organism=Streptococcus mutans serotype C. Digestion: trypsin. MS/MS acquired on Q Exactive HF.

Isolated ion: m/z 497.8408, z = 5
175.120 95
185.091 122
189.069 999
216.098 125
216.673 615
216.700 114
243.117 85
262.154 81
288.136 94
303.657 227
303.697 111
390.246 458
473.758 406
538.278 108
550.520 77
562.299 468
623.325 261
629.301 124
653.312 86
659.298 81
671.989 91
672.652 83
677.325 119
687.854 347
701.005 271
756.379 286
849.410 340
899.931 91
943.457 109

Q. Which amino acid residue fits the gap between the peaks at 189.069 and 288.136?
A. The gap is 99.067, which matches valine (V), residue mass 99.068.

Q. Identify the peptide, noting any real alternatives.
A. GMVPSGASTGEHEAVELRDGDKSR (very strong)

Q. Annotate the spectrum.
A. 175.12 -> y1 | 262.15 -> y2 | 390.25 -> y3 | 562.30 -> y5 | 677.33 -> y6 | 473.76 -> y8^2 | 538.28 -> y9^2 | 623.33 -> y11^2 | 687.85 -> y12^2 | 756.38 -> y13^2 | 849.41 -> y15^2 | 899.93 -> y16^2 | 943.46 -> y17^2 | 629.30 -> y17^3 | 671.99 -> y19^3 | 701.01 -> y20^3 | 189.07 -> b2 | 288.14 -> b3 | 659.30 -> y6-H2O | 185.09 -> internal PS | 216.10 -> internal SGA

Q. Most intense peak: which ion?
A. mz=189.069; ion=b2; description=the first 2 residues (GM), charge 1+

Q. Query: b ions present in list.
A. b2 and b3.

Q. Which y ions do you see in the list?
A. y1, y2, y3, y5, y6, y8, y9, y11, y12, y13, y15, y16, y17, y19 and y20.